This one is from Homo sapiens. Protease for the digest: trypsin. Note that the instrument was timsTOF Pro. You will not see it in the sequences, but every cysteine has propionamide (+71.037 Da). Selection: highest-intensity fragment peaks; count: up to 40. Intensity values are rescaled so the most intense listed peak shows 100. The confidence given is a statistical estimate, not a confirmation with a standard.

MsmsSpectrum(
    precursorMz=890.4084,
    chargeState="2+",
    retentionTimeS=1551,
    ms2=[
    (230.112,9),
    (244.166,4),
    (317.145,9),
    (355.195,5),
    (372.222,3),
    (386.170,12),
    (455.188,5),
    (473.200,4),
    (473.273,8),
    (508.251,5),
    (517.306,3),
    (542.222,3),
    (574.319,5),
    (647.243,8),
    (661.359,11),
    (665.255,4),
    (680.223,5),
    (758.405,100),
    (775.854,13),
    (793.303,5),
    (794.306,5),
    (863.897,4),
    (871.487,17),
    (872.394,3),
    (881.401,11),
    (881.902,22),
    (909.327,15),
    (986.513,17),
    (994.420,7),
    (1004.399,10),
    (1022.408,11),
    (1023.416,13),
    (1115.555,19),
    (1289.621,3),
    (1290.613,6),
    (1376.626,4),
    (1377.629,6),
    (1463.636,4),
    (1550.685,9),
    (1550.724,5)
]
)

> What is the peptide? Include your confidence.
TQSSSCEDLPSTTQPK
P(correct): 99%

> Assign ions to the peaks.
y2 +PK 244.166
y3 +Q 372.222
y4 +T 473.273
y5 +T 574.319
y6 +S 661.359
y7 +P 758.405
y8 +L 871.487
y9 +D 986.513
y10 +E 1115.555
y11 +C 1289.621
y12 +S 1376.626
y14 +SS 1550.685
y14^2 775.854
b2 +TQ 230.112
b3 +S 317.145
b6 +SSC 665.255
b7 +E 794.306
b8 +D 909.327
b9 +L 1022.408
y3-NH3 355.195
b4-H2O 386.170
b5-H2O 473.200
b6-H2O 647.243
b9-H2O 1004.399
a9 994.420
parent-H2O^2 881.401
parent-NH3^2 881.902
b9 13C 1023.416
y12 13C 1377.629

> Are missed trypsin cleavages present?
None present.

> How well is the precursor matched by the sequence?
The calculated m/z comes out at 890.4069, for an error of +1.7 ppm.

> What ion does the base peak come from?
The peak at m/z 758.405 belongs to y7, i.e. the last 7 residues (PSTTQPK), charge 1+.

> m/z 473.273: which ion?
m/z: 473.273 | Ion: y4 | Description: the last 4 residues (TQPK), charge 1+